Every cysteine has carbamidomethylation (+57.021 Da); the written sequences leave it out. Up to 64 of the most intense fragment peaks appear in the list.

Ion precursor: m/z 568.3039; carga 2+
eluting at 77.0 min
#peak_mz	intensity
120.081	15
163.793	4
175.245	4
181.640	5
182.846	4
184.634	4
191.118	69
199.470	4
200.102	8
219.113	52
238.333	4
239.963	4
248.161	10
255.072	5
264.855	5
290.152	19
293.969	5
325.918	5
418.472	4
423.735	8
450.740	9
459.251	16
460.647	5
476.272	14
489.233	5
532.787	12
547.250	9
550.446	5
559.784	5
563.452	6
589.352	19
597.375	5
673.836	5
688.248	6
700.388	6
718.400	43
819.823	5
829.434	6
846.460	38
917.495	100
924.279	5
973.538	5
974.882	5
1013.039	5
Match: AFAQEIKTK[+100.0160] [55%]; alternatively AFAQEIK[+100.0160]TK [45%]
From protein: Small ribosomal subunit protein mS47 (EHD3, P28817)
Species: Saccharomyces cerevisiae
Precursor neutral mass: 1134.593 Da
Peak annotations (first sequence): imm(F) = 120.081, a2 = 191.118, internal AQ = 200.102, b2 = 219.113, b3 = 290.152, y6++ = 423.735, y7-NH3++ = 450.740, y7++ = 459.251, y3 = 476.272, y8++ = 532.787, b5 = 547.250, precursor-NH3++ = 559.784, y4 = 589.352, y5-H2O = 700.388, y5 = 718.400, y6-NH3 = 829.434, y6 = 846.460, y7 = 917.495

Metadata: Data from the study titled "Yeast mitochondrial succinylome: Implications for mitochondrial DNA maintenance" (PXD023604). Organism(s): Saccharomyces cerevisiae. Sample details: material: mitochondria (mitoplasts); genotype: wild type; extract: anti-succinyllysine enrichment. The digesting enzyme was trypsin. The spectra come from LTQ Orbitrap Elite, and fragmentation was by HCD.